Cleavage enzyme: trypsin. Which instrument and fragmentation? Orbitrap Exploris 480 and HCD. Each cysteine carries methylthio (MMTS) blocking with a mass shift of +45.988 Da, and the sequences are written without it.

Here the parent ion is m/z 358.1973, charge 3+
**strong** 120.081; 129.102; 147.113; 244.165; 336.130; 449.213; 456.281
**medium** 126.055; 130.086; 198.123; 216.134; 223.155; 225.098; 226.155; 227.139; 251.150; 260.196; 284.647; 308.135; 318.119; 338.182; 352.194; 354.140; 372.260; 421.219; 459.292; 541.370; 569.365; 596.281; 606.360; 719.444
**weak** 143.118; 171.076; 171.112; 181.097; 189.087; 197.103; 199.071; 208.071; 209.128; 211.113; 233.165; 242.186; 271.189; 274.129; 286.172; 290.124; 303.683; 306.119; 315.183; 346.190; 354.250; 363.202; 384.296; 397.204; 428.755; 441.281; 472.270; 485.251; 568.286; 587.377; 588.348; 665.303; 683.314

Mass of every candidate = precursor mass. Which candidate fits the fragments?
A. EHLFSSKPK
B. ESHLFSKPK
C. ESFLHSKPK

Choose B, ESHLFSKPK. Series b and y, matched ions: 5 for A, 10 for B and 6 for C.

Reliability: very strong
Matched peaks: 120.08: immonium F, 129.10: y1-18, 130.09: y1-17, 147.11: y1, 189.09: a2, 197.10: int SH-28, 198.12: int SK-18, 199.07: b2-18, 216.13: int SK, 223.16: int HL-28, 225.10: int SH, 226.16: y2-18, 227.14: y2-17, 244.17: y2, 251.15: int HL, 286.17: y7(3+), 303.68: y5(2+), 315.18: y8(3+), 336.13: b3-18, 338.18: int SHL, 352.19: prec-18(3+), 354.14: b3, 354.25: y3-18, 363.20: int FSK, 372.26: y3, 428.76: y7(2+), 441.28: y4-18, 449.21: b4-18, 459.29: y4, 472.27: y8(2+), 485.25: int SHLF, 588.35: y5-18, 596.28: b5-18, 606.36: y5, 683.31: b6-18, 719.44: y6